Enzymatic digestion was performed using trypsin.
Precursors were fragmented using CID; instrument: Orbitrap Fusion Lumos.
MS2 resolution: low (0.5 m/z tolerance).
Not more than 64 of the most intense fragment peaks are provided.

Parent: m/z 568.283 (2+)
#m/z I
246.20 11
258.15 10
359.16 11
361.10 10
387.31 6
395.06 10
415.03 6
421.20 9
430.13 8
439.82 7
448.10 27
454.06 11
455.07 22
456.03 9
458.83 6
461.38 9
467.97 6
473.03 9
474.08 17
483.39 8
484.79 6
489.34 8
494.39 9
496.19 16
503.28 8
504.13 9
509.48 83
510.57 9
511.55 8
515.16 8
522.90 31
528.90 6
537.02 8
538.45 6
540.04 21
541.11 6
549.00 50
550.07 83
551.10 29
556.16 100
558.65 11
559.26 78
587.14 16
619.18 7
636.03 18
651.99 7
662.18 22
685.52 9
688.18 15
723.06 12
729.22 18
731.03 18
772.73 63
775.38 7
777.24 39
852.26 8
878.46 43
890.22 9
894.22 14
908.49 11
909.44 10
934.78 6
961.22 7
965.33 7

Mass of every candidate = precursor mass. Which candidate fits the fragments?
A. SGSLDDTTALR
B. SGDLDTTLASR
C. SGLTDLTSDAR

SGLTDLTSDAR, candidate C.

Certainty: high, 99%
Labelled peaks: b_3+ (258.15), b_4+ (359.16), y_3+ (361.10), y_4-H2O+ (430.13), y_8++ (439.82), y_4+ (448.10), b_5+ (474.08), y_9++ (496.19), y_5+ (549.00), precursor-H2O++ (559.26), b_6+ (587.14), y_6+ (662.18), b_7+ (688.18), b_8+ (775.38), y_7+ (777.24), y_8+ (878.46), b_9+ (890.22), b_10+ (961.22)